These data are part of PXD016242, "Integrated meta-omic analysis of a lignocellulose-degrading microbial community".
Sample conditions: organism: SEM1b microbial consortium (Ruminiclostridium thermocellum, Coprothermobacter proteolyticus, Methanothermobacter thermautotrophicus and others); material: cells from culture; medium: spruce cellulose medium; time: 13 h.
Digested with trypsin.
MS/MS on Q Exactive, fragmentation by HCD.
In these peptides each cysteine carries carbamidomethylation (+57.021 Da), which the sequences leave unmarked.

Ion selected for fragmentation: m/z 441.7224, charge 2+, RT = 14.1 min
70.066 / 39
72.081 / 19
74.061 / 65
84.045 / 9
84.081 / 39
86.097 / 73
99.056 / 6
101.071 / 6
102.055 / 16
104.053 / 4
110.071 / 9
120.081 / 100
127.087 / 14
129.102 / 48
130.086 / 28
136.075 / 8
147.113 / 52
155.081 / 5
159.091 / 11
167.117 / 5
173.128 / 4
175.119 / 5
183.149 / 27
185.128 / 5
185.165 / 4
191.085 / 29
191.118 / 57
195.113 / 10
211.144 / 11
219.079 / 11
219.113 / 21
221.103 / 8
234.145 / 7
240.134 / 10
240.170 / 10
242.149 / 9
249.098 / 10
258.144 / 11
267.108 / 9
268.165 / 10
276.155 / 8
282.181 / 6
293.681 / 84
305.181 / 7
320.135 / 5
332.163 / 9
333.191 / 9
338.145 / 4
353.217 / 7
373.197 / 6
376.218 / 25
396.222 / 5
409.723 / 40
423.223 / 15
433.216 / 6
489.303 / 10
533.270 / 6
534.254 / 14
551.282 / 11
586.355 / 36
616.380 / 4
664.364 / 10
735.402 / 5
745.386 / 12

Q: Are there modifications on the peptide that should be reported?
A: Yes. Modification(s): oxidation on M1.

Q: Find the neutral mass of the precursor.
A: Take the m/z, subtract 1.00728, multiply what remains by 2, and you get 881.430 Da.

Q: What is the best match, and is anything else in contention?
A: M[Oxidation]AIQFEK - 0.99

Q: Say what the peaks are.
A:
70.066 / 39 ?
72.081 / 19 ?
74.061 / 65 ?
84.045 / 9 Imm-E-H2O
84.081 / 39 Imm-K-NH3
86.097 / 73 Imm-L/I
99.056 / 6 ?
101.071 / 6 Imm-Q
102.055 / 16 Imm-E
104.053 / 4 Imm-M
110.071 / 9 ?
120.081 / 100 Imm-F
127.087 / 14 ?
129.102 / 48 y1-H2O+
130.086 / 28 y1-NH3+
136.075 / 8 ?
147.113 / 52 y1+
155.081 / 5 b2-CH4SO+
159.091 / 11 ?
167.117 / 5 ?
173.128 / 4 ?
175.119 / 5 ?
183.149 / 27 ?
185.128 / 5 ?
185.165 / 4 ?
191.085 / 29 a2+
191.118 / 57 ?
195.113 / 10 ?
211.144 / 11 ?
219.079 / 11 b2+
219.113 / 21 ?
221.103 / 8 ?
234.145 / 7 ?
240.134 / 10 ?
240.170 / 10 ?
242.149 / 9 ?
249.098 / 10 ?
258.144 / 11 y2-H2O+
267.108 / 9 ?
268.165 / 10 b3-CH4SO+
276.155 / 8 y2+
282.181 / 6 ?
293.681 / 84 ?
305.181 / 7 ?
320.135 / 5 ?
332.163 / 9 b3+
333.191 / 9 ?
338.145 / 4 ?
353.217 / 7 ?
373.197 / 6 ?
376.218 / 25 ?
396.222 / 5 b4-CH4SO+
409.723 / 40 precursor-CH4SO++
423.223 / 15 y3+
433.216 / 6 ?
489.303 / 10 ?
533.270 / 6 y4-H2O+
534.254 / 14 y4-NH3+
551.282 / 11 y4+
586.355 / 36 ?
616.380 / 4 ?
664.364 / 10 y5+
735.402 / 5 y6+
745.386 / 12 ?

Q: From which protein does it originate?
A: Type II secretion system F domain-containing protein (Cthe_1105, A3DEF8, Acetivibrio thermocellus), residues 151 to 157.

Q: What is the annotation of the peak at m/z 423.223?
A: At m/z 423.223: y3+, corresponding to the last 3 residues (FEK), charge 1+.

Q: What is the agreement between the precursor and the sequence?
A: Calculated m/z: 441.7231; error: -1.6 ppm.